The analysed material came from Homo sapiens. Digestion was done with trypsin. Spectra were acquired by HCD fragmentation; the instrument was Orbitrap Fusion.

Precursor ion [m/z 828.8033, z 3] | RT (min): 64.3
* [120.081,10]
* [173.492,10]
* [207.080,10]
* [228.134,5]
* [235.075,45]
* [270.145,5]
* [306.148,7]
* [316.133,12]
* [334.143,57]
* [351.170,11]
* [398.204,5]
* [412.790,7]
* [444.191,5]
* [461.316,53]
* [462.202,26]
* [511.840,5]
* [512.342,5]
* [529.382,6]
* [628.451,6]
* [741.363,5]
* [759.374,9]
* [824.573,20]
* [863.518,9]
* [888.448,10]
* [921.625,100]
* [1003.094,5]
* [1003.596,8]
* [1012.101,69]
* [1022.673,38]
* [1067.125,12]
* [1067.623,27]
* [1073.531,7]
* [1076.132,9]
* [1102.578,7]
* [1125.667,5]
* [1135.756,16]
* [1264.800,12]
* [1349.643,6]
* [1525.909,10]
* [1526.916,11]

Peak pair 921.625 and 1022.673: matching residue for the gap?
A difference of 101.048 is observed; it matches threonine (T), residue mass 101.048.

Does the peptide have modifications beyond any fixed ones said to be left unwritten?
Yes, list oxidation on M1.

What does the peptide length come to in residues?
23 amino acid residues.

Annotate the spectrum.
ion	m/z
y4+	529.382
y5+	628.451
y7+	824.573
y7++	412.790
y8+	921.625
y8++	461.316
y9+	1022.673
y9++	511.840
y10+	1135.756
y11+	1264.800
y14+	1525.909
y16++	863.518
y19++	1012.101
y20++	1076.132
y21++	1125.667
b2+	235.075
b3+	334.143
b4+	462.202
b7+	759.374
b11+	1073.531
b13+	1349.643
y19-H2O++	1003.094
y19-NH3++	1003.596
y20-H2O++	1067.125
y20-NH3++	1067.623
b3-CH4SO+	270.145
b3-H2O+	316.133
b4-CH4SO+	398.204
b4-H2O+	444.191
b7-H2O+	741.363
a2+	207.080
a3+	306.148
int VQ	228.134
immonium F	120.081
y9++ 13C	512.342
y14+ 13C	1526.916

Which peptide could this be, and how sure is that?
M(ox)SVQPTVSLGGFEITPPVVLRLK - confident, 99%

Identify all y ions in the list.
y4, y5, y7, y8, y9, y10, y11, y14, y16, y19, y20 and y21.

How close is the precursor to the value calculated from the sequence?
The mass error is +2.4 ppm, as the calculated m/z is 828.8013.

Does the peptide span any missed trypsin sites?
Missed cleavage count: 1; located after R21.